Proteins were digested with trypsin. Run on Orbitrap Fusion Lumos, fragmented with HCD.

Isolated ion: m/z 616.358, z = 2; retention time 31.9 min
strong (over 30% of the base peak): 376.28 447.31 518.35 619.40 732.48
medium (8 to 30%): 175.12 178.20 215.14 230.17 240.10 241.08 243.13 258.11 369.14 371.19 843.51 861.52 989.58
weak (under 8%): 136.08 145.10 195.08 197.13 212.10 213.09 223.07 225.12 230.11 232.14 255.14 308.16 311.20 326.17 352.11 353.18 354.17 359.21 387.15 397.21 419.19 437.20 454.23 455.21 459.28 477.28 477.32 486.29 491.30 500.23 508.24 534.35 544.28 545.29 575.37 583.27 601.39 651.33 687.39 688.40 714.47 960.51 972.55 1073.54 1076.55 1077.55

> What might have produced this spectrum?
{"IEQELTAAK[+229.1629]": "very strong"}

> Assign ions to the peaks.
y1 376.28
y2 447.31
y3 518.35
y4 619.40
y5 732.48
y6 861.52
y7 989.58
b2 243.13
b3 371.19
b4 500.23
y4-18 601.39
y5-18 714.47
y6-18 843.51
y7-17 972.55
y7-18(2+) 486.29
b2-18 225.12
b3-18 353.18
b3-17 354.17
a2 215.14
internal-EQ-28 230.11
internal-EQ-18 240.10
internal-EQ 258.11
internal-EQE-18 369.14
internal-EQE 387.15
cleaved tag 230.17

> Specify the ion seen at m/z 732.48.
Peak m/z 732.48 -> y5: the last 5 residues (LTAAK), charge 1+.

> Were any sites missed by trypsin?
No missed cleavages.

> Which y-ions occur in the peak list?
y1, y2, y3, y4, y5, y6 and y7.